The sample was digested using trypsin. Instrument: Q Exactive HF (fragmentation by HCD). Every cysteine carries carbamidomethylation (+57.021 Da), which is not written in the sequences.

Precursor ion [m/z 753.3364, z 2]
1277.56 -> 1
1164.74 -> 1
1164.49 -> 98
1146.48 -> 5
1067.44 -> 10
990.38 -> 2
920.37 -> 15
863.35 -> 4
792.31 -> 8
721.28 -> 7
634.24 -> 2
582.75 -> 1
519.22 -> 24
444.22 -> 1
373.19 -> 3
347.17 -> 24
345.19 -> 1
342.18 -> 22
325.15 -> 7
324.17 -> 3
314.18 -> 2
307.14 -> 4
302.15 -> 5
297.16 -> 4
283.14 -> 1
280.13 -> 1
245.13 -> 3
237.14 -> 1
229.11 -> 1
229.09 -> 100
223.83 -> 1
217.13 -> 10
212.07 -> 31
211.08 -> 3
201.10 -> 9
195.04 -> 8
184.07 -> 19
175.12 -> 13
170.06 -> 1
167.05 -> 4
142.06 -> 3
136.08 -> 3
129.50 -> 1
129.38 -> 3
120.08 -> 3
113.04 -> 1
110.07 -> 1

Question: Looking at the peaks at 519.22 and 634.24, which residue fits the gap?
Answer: The spacing of 115.02 matches aspartate (D), whose residue mass is 115.03.

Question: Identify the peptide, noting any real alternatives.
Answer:
1. NNIPFGAASDGDGDR (confidence 0.99)

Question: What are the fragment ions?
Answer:
Imm-F	120.08
y(1)	175.12
a(2)	201.10
b(2)-H2O	211.08
b(2)-NH3	212.07
internal PF-CO	217.13
b(2)	229.09
internal PF	245.13
internal PFG	302.15
a(3)	314.18
b(3)-H2O	324.17
b(3)-NH3	325.15
b(3)	342.18
y(3)	347.17
internal PFGA	373.19
internal PFGAA	444.22
y(5)	519.22
y(12)++	582.75
y(6)	634.24
y(7)	721.28
y(8)	792.31
y(9)	863.35
y(10)	920.37
y(11)	1067.44
y(12)-H2O	1146.48
y(12)	1164.49

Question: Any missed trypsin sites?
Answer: Missed sites: 0.

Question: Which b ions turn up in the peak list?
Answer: b2 and b3.

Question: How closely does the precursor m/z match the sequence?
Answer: With a calculated m/z of 753.3344, the error comes to +2.7 ppm.

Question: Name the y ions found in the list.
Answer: y1, y3, y5, y6, y7, y8, y9, y10, y11 and y12.